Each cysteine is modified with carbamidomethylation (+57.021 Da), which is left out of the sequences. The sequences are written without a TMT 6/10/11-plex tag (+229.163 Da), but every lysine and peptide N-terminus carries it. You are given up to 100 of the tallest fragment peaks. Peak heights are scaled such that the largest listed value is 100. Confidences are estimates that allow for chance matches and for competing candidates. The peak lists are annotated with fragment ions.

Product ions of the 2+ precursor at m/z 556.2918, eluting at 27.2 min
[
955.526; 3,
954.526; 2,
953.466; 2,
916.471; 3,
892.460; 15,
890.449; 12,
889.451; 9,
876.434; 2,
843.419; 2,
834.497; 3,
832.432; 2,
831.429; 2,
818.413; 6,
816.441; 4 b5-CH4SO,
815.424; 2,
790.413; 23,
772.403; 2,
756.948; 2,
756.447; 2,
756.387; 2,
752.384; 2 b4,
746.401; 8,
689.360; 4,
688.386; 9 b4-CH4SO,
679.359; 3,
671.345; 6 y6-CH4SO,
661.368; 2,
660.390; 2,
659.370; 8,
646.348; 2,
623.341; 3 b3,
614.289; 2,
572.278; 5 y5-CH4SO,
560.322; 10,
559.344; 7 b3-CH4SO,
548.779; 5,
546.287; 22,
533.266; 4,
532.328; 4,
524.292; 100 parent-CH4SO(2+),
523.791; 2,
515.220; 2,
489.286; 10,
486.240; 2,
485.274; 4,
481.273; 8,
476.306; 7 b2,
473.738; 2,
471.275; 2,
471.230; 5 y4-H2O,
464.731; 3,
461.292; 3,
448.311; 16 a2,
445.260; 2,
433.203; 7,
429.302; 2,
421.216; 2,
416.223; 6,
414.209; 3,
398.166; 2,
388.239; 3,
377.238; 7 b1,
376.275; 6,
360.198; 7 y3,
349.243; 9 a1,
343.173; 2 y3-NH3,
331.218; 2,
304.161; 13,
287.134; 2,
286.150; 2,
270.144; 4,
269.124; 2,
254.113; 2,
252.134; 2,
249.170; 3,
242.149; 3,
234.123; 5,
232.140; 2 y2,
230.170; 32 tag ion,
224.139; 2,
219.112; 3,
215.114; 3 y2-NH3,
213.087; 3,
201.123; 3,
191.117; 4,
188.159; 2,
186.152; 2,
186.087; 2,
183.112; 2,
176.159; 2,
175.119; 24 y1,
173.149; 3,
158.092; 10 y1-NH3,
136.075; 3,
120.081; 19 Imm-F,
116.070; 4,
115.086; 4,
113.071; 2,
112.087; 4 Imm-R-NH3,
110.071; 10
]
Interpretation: FVM(ox)EQGR (0.99)
Modifications: oxidation on M3
Theoretical neutral mass: 1110.5695 Da
Precursor mass error: -0.4 ppm
Explained intensity: 46%
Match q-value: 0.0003
Organism: Mus musculus
Neutral mass: 1110.569 Da

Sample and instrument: Sampled organism(s): Mus musculus. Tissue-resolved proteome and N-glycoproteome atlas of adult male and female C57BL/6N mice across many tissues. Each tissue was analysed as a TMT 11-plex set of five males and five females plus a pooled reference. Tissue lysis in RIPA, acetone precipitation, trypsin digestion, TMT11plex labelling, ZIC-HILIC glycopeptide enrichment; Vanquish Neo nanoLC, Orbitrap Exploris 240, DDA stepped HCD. The sample: strain: C57BL/6N; sex: male and female mixed in TMT set. The enzyme used for digestion was trypsin. Acquired on Orbitrap Exploris 240 with HCD.